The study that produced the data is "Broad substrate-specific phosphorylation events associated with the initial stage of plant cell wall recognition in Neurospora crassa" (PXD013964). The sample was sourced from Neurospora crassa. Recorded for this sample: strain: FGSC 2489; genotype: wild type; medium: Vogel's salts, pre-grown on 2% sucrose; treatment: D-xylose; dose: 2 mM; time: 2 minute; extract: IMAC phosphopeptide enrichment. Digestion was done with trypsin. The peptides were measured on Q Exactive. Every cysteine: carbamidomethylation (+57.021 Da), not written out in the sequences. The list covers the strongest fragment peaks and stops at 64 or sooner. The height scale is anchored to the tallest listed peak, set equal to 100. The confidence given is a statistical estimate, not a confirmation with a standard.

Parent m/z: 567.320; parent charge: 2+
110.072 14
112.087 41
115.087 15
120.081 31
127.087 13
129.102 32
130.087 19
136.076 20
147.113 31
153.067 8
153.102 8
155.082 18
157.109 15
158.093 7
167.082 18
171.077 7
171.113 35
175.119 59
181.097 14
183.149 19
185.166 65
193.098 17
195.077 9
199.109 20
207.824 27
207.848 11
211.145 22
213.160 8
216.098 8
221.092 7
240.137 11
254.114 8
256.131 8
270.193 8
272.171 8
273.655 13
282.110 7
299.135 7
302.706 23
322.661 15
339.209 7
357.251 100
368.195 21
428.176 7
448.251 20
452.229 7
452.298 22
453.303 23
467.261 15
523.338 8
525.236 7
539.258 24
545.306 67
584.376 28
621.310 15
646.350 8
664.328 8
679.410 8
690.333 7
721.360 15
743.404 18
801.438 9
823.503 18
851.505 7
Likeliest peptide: IVT[+79.9663]GVAGVPLK
P(correct): 99%
Alternatives: n/a
Mods: phosphorylation on T3; Formula: C49H89N12O16P; Monoisotopic mass: 1132.6257 Da; Matched intensity: 27%; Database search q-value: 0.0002; Protein match: Transmembrane protein (NCU03263, Q7SEG5); Position in protein: 1234-1244; Measured neutral mass: 1132.625 Da
Marked peaks:
| m/z | ion |
|---|---|
| 147.11 | y1 |
| 357.25 | y3 |
| 584.38 | y6 |
| 213.16 | b2 |
| 621.31 | b6 |
| 129.10 | y1-H2O |
| 130.09 | y1-NH3 |
| 823.50 | y9-H3PO4 |
| 679.41 | b8-H3PO4 |
| 185.17 | a2 |